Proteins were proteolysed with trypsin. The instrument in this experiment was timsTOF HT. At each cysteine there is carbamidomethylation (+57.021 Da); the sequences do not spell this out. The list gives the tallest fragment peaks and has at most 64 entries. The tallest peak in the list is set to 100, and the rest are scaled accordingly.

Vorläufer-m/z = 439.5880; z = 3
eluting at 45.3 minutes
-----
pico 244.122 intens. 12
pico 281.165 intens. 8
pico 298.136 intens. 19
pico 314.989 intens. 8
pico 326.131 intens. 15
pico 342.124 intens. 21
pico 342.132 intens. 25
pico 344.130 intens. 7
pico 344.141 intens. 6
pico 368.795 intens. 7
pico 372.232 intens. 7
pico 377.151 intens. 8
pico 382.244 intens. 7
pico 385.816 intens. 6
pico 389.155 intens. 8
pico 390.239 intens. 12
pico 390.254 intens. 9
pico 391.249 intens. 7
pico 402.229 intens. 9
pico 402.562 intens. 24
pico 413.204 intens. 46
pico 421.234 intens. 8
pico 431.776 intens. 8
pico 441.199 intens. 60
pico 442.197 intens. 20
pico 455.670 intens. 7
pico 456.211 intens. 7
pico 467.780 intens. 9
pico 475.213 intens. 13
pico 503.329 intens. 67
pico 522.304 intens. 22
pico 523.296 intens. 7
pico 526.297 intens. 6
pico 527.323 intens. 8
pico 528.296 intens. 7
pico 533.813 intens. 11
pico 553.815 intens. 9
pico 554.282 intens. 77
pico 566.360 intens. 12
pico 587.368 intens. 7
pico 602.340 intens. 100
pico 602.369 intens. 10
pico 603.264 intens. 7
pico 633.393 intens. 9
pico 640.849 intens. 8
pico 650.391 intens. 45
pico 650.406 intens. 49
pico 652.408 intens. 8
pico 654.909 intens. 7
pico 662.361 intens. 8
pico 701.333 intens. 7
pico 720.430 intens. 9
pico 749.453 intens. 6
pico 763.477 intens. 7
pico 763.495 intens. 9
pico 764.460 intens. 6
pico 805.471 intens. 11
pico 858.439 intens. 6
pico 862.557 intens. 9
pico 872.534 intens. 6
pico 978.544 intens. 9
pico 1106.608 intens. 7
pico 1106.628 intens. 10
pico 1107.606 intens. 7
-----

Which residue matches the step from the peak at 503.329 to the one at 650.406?
Spacing 147.077 -> phenylalanine (F), residue mass 147.068.

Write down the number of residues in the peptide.
Number of residues: 11.

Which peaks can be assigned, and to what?
342.132 [PED internal] | 372.232 [y(3)-H2O] | 382.244 [y(6)^2+] | 390.239 [y(3)] | 431.776 [y(7)^2+] | 441.199 [PEDV internal] | 503.329 [y(4)] | 553.815 [y(9)^2+] | 554.282 [b(5)] | 602.340 [y(10)^2+] | 650.406 [y(5)] | 763.477 [y(6)] | 862.557 [y(7)] | 1106.628 [y(9)]

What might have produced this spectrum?
LPEDVLFLSRK
Confidence: confident

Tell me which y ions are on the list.
y3, y4, y5, y6, y7, y9 and y10.